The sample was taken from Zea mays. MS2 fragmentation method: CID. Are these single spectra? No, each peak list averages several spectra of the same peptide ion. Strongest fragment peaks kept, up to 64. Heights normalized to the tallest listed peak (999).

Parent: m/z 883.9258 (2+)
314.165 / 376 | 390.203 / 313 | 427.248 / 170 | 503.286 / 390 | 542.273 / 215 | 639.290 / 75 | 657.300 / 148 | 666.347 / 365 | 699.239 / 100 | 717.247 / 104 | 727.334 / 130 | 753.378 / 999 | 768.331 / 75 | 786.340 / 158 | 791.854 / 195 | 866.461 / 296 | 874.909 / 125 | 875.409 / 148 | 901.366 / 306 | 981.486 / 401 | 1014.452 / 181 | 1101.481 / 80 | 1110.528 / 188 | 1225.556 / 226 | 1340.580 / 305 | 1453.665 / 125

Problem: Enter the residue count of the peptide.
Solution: Residue count: 15.

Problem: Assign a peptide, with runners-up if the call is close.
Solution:
1. ALELDDEDISYLTNR [99%]

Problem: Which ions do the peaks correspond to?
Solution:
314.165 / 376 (b3) | 390.203 / 313 (y3) | 427.248 / 170 (b4) | 503.286 / 390 (y4) | 542.273 / 215 (b5) | 639.290 / 75 (b6-H2O) | 657.300 / 148 (b6) | 666.347 / 365 (y5) | 699.239 / 100 (unknown) | 717.247 / 104 (unknown) | 727.334 / 130 (y12++) | 753.378 / 999 (y6) | 768.331 / 75 (b7-H2O) | 786.340 / 158 (b7) | 791.854 / 195 (y13++) | 866.461 / 296 (y7) | 874.909 / 125 (parent-H2O++) | 875.409 / 148 (parent-H2O++ iso1) | 901.366 / 306 (b8) | 981.486 / 401 (y8) | 1014.452 / 181 (b9) | 1101.481 / 80 (b10) | 1110.528 / 188 (y9) | 1225.556 / 226 (y10) | 1340.580 / 305 (y11) | 1453.665 / 125 (y12)

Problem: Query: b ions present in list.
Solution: b3, b4, b5, b6, b7, b8, b9 and b10.

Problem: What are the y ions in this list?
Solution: y3, y4, y5, y6, y7, y8, y9, y10, y11, y12 and y13.